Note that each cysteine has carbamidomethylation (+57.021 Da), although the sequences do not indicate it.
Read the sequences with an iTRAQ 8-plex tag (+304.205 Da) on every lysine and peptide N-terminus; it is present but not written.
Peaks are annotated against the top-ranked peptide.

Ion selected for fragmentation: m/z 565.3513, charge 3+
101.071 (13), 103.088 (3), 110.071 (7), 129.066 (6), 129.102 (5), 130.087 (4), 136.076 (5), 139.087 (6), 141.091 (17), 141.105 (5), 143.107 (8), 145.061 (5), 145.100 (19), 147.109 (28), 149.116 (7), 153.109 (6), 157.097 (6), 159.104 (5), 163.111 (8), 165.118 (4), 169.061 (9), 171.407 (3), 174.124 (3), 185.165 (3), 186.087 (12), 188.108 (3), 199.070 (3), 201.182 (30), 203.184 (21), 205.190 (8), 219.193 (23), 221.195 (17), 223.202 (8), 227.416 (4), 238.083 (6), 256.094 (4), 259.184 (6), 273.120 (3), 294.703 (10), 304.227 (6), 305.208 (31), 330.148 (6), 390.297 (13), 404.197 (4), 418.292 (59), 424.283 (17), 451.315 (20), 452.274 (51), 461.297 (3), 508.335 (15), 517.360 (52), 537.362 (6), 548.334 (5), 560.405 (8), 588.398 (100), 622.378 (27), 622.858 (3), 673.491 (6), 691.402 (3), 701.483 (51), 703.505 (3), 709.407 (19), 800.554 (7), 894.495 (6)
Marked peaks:
* 588.398 = b3
* 418.292 = b1
* 517.360 = b2
* 701.483 = b4
* 305.208 = tag ion
* 622.378 = y4
* 451.315 = y1
* 709.407 = y5
* 508.335 = y2
* 390.297 = a1
* 101.071 = Q immonium
* 186.087 = int. GQ
* 560.405 = a3
* 800.554 = b5
* 157.097 = int. VG
* 894.495 = y7
* 673.491 = a4
* 548.334 = y3-NH3
* 145.061 = int. SG
* 129.102 = int. VG-CO
* 691.402 = y5-H2O
First choice: IVALVGQSGGGK
Assignment confidence: 99%
Mods: only the fixed ones
Elemental formula: C61[13C]14H132N20[15N]2O21
Mass error: -1.6 ppm
Explained intensity: 53%
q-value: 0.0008
Order not shown by the fragments: G6-Q7

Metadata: The sample was sourced from Capra hircus. Sample details: strain: Anhui white goat; material: ovary; itraq mix: prepubertal and pubertal ovaries. Proteins were proteolysed with trypsin. The spectra were recorded on Q Exactive HF.